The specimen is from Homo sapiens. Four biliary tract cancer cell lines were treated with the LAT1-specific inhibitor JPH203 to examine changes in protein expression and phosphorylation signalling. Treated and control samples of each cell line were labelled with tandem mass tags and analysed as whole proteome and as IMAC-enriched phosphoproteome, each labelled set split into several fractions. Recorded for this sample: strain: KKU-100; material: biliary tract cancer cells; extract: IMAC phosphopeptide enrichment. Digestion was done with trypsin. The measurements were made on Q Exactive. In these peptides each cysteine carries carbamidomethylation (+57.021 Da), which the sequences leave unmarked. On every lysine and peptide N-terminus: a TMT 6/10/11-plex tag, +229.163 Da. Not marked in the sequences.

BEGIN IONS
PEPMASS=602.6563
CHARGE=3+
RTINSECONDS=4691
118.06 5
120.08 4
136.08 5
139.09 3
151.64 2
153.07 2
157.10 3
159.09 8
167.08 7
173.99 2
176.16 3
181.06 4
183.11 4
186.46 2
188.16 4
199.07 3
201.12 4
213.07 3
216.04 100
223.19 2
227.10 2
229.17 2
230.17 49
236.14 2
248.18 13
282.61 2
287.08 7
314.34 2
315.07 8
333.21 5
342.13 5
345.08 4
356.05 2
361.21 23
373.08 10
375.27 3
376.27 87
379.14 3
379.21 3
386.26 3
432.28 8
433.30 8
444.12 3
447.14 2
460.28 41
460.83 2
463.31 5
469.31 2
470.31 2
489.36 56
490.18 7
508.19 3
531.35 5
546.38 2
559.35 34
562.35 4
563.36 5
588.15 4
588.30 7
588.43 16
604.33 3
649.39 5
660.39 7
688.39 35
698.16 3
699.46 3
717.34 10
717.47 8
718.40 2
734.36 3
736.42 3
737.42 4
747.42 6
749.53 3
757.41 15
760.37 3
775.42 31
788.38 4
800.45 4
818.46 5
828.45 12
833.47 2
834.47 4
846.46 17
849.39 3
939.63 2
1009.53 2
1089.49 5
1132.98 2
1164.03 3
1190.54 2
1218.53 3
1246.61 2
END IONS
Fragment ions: 376.27 y1 +K; 489.36 y2 +I; 588.43 y3 +V; 717.47 y4 +E; 361.21 b1 +M; 460.28 b2 +V; 559.35 b3 +V; 688.39 b4 +E; 775.42 b5 +S; 846.46 b6 +A; 1089.49 b7 +Y(ph); 1218.53 b8 +E; 699.46 y4-18; 757.41 b5-18; 828.45 b6-18; 333.21 a1; 432.28 a2; 531.35 a3; 660.39 a4; 747.42 a5; 818.46 a6; 287.08 internal AY(ph)-28; 315.07 internal AY(ph); 345.08 internal Y(ph)E-28; 373.08 internal Y(ph)E; 444.12 internal AY(ph)E; 136.08 immonium Y; 216.04 immonium Y(ph); 230.17 cleaved tag
Hits:
1. MVVESAY(ph)EVIK (prob. 99%)
Molecular formula: C73[13C]8H135N14[15N]2O25PS | Calculated monoisotopic mass: 1804.9452 Da | Matched intensity: 72% | Protein match: L-lactate dehydrogenase B chain (LDHB, P07195) | Position in protein: 234-244 | Taxon: Homo sapiens | Precursor neutral mass: 1804.947 Da | Residues whose order the peaks leave open: none